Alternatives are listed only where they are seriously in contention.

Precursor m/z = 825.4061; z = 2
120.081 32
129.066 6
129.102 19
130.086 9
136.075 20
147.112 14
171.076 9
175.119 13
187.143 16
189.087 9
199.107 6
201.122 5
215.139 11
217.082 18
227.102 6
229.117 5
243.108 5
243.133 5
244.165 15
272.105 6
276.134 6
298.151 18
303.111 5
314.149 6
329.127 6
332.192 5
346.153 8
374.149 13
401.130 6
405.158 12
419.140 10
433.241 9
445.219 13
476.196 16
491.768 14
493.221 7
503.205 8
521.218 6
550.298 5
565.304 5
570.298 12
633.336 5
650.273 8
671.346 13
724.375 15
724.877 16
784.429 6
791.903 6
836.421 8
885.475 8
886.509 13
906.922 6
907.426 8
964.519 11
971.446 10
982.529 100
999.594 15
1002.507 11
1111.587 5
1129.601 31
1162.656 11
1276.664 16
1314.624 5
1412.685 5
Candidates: {"GGMGAFFPTLTHTGGAK": "confident"}
PTMs: none
Formula: C74H112N20O21S
Calculated mass: 1648.8032 Da
Mass error: -3.3 ppm
Explained intensity: 56%
Protein: Fibrinogen alpha chain (fga, A0A671UFZ0)
Taxon: Sparus aurata
Observed mass: 1648.798 Da
Marked peaks: F immonium at 120.081, internal GA at 129.066, y_1-H2O at 129.102, y_1-NH3 at 130.086, y_1 at 147.112, internal TL-CO at 187.143, internal PT at 199.107, y_2-NH3 at 201.122, internal TL at 215.139, internal GAF at 276.134, b_4 at 303.111, y_4 at 332.192, a_5 at 346.153, b_5 at 374.149, y_5 at 433.241, y_10++ at 491.768, a_6 at 493.221, b_6-H2O at 503.205, b_6 at 521.218, internal PTLTH at 550.298, y_11++ at 565.304, y_6 at 570.298, b_7-H2O at 650.273, y_7 at 671.346, y_8 at 784.429, y_9 at 885.475, y_10-H2O at 964.519, y_10 at 982.529, y_11-H2O at 1111.587, y_11 at 1129.601, y_12 at 1276.664

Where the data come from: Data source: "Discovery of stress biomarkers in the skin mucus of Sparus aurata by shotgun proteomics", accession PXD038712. The origin of the sample is Sparus aurata. Proteins were proteolysed with trypsin. Acquired on Q Exactive.